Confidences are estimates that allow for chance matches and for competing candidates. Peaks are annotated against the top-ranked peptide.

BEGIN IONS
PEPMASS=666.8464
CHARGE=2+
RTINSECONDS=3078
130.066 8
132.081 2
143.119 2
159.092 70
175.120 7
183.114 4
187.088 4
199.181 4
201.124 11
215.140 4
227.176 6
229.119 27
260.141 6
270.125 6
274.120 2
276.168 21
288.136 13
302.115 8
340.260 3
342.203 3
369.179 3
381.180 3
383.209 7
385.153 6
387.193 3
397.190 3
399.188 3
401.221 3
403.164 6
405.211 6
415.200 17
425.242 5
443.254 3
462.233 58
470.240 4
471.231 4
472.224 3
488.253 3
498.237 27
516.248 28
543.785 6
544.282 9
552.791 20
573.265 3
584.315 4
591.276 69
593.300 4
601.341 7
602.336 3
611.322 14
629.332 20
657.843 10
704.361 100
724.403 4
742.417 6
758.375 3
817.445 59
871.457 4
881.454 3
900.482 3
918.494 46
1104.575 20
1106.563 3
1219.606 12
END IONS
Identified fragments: 175.120 y1 | 276.168 y2 | 405.211 y3 | 462.233 y4 | 591.276 y5 | 704.361 y6 | 817.445 y7 | 918.494 y8 | 1104.575 y9 | 552.791 y9 2+ | 1219.606 y10 | 229.119 b2 | 415.200 b3 | 516.248 b4 | 629.332 b5 | 742.417 b6 | 871.457 b7 | 573.265 y5-H2O | 900.482 y8-H2O | 543.785 y9-H2O 2+ | 544.282 y9-NH3 2+ | 397.190 b3-H2O | 498.237 b4-H2O | 611.322 b5-H2O | 724.403 b6-H2O | 201.124 a2 | 488.253 a4 | 601.341 a5 | 657.843 prec-H2O 2+ | 199.181 int(LL-CO) | 215.140 int(TL) | 227.176 int(LL) | 260.141 int(WT-CO) | 270.125 int(WT-H2O) | 274.120 int(DW-CO) | 288.136 int(WT) | 302.115 int(DW) | 383.209 int(WTL-H2O) | 385.153 int(DWT-H2O) | 401.221 int(WTL) | 403.164 int(DWT) | 159.092 imm(W)
ID: IDWTLLEGETR (very high, 99%)
Modified residues: none
Calculated monoisotopic mass: 1331.6721 Da
Precursor mass error: +4.6 ppm
Protein match: Plastin-3 (PLS3, P13797)
Protein's organism: Homo sapiens
Observed mass: 1331.678 Da
Residues the ladder does not order: none

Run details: The sample derives from Homo sapiens. The experiment used HCD for fragmentation.